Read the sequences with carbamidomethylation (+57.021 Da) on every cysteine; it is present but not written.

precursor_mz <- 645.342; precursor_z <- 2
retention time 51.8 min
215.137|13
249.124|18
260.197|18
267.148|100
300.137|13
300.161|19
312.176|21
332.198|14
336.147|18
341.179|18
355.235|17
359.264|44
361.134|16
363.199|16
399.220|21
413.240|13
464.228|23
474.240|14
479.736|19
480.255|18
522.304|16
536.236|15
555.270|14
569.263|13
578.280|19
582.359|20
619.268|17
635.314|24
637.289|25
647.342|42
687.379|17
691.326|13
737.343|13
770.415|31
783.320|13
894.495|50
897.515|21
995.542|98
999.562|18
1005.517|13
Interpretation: FFTGDSYIVLK
Confidence: 90%
Calculated mass: 1288.6703 Da
Matched intensity: 34%
Bonds covered: 4 of 10
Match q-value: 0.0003
Stretches of unproven order: G4-I8, L10-K11
Fragment matches: a2 = 267.148 | y9 = 995.542 | y8 = 894.495 | y3 = 359.264 | y2 = 260.197 | internal-TGDS = 361.134

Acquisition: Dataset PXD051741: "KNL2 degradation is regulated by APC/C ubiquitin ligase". Source organism: Arabidopsis thaliana. Recorded for this sample: extract: IgG bead affinity purification, in-gel tryptic digest. The peptides result from digestion with trypsin. The experiment used maXis as its mass spectrometer.